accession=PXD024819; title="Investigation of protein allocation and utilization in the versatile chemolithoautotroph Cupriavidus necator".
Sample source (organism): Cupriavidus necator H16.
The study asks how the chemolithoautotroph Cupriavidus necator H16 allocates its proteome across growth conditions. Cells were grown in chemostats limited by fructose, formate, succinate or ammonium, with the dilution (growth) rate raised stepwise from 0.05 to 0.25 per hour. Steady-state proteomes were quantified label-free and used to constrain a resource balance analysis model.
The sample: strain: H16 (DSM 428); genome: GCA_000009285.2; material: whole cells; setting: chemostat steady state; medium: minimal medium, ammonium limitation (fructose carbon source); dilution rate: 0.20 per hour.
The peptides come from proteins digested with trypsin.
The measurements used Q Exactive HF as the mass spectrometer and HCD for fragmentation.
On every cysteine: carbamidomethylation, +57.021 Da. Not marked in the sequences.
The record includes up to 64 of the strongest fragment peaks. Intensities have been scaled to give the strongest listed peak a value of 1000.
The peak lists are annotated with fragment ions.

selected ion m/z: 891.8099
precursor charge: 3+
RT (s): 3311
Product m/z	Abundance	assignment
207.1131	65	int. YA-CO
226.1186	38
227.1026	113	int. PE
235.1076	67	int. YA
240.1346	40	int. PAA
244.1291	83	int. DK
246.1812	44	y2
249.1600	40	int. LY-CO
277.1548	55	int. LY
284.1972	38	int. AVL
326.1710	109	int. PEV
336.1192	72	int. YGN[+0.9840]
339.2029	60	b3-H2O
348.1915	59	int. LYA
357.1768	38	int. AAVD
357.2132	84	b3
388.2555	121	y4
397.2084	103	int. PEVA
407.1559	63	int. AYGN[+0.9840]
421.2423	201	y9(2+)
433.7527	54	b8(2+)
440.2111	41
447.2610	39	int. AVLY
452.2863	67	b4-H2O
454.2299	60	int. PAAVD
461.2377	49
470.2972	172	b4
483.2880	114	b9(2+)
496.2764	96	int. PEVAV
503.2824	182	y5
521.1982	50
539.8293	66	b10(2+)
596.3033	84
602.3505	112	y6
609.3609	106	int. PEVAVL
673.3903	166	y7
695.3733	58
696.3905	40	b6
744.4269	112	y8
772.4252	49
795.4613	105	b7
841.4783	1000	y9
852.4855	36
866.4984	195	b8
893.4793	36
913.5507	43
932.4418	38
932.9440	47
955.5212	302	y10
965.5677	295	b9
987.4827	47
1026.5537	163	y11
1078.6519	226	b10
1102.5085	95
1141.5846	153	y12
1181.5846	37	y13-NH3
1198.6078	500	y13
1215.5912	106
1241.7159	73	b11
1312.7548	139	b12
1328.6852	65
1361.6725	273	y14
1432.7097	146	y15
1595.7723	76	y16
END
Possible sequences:
1. IDKLPEVAVLYAYGN[+0.9840]ANPAAVDAAVK, almost certain, 98%
Modified residues: deamidation on N15
Error: +0.6 ppm
Share of listed intensity explained: 88%
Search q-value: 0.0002
Protein match: Asparaginase (ansA, Q0KAG0)
Position in protein: 256-281
Taxon: Cupriavidus necator
Precursor neutral mass: 2672.408 Da
Order taken from the database: I1-K3, P5-E6, V25-K26